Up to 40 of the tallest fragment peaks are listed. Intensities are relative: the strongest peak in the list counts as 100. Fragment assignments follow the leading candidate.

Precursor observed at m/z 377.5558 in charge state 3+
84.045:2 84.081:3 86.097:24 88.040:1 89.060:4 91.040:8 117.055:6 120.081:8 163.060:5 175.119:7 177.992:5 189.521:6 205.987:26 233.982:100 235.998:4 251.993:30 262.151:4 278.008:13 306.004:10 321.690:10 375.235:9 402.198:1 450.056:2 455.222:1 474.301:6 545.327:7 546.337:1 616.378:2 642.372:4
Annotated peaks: y1 175.119 | y2 262.151 | y3 375.235 | y4 474.301 | y6 616.378 | imm. L/I 86.097
Candidate: ISATAAAAVLSR (90%)
Modified residues: none; Elemental formula: C48H87N15O16; Calculated monoisotopic mass: 1129.6455 Da; Precursor mass error: +0.0 ppm; Bonds covered: 5 of 11; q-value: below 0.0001; Protein match: Transcriptional repressor p66 alpha (Gatad2a, Q8CHY6); Protein's organism: Mus musculus; Measured neutral mass: 1129.646 Da; Order not shown by the fragments: I1-A6

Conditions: Species of origin: Mus musculus. Recorded for this sample: material: nuclear extract; extract: GFP-trap immunoprecipitate. Cleavage enzyme: trypsin. The spectra come from Q Exactive HF-X, and fragmentation was by HCD.